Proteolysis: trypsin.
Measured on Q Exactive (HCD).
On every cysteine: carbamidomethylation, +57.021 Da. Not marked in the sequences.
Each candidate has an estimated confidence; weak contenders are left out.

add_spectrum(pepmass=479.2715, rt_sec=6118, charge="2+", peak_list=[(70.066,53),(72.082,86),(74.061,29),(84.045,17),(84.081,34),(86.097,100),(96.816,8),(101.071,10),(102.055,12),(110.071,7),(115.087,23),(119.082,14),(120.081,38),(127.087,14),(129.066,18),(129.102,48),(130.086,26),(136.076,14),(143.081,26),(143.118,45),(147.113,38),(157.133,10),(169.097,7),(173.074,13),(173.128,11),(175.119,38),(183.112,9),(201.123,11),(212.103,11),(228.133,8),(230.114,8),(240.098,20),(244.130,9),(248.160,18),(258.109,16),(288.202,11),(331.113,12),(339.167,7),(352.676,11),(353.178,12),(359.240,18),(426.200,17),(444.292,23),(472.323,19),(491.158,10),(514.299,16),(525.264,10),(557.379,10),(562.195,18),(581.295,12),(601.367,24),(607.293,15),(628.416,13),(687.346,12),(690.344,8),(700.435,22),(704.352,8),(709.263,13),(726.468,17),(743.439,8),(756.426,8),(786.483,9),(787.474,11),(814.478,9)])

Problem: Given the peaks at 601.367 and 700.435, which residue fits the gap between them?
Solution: The peaks are 99.068 apart, matching valine (V) with residue mass 99.068.

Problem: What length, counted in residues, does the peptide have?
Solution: Residue count: 8.

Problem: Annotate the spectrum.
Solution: 175.119 (y1), 288.202 (y2), 359.240 (y3), 472.323 (y4), 601.367 (y5), 700.435 (y6), 258.109 (b2), 240.098 (b2-18), 339.167 (b3-18), 581.295 (b5-18), 102.055 (a1), 230.114 (a2), 72.082 (immonium V), 84.045 (immonium E-18), 86.097 (immonium L/I), 101.071 (immonium Q)

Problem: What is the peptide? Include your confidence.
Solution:
  EQVELALR: high

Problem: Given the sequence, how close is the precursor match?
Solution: With a calculated m/z of 479.2718, the error comes to -0.7 ppm.

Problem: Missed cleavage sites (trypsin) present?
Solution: The peptide contains none.

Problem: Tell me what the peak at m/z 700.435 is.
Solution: The ion at m/z 700.435 is y6, corresponding to the last 6 residues (VELALR), charge 1+.